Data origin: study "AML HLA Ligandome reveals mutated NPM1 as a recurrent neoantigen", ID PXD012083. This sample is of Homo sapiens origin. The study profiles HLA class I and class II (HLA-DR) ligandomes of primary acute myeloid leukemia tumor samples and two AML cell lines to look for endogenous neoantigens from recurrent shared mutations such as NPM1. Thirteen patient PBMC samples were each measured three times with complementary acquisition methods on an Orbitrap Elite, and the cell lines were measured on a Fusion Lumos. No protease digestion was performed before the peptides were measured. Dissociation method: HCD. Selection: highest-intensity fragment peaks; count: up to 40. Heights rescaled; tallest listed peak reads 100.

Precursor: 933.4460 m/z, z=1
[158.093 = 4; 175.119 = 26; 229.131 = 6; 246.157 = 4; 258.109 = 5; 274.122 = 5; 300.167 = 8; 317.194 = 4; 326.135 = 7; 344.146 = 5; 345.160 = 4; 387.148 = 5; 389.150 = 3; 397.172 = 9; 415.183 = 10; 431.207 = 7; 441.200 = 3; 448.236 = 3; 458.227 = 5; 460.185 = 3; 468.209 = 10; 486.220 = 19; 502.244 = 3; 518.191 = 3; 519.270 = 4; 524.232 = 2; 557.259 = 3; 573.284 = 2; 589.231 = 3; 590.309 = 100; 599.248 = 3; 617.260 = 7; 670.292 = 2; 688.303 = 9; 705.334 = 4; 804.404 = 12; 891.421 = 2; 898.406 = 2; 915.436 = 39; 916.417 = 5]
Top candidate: EVDAAMAAR
Assignment confidence: almost certain
Modified residues: none
Calculated mass: 932.4386 Da
Explained intensity: 86%
Bonds covered: 8 of 8
Species: Homo sapiens
Fragment matches:
- y1, 175.119
- y2, 246.157
- internal DAA, 258.109
- internal AAM, 274.122
- y3, 317.194
- b3, 344.146
- internal AAMA, 345.160
- internal DAAM, 389.150
- b4-H2O, 397.172
- b4, 415.183
- y4-NH3, 431.207
- y4, 448.236
- a5, 458.227
- b5-H2O, 468.209
- b5, 486.220
- y5-NH3, 502.244
- y5, 519.270
- y6-NH3, 573.284
- y6, 590.309
- b6-H2O, 599.248
- b6, 617.260
- b7-H2O, 670.292
- b7, 688.303
- y7, 705.334
- y8, 804.404
- parent-H2O, 915.436
- parent-NH3, 916.417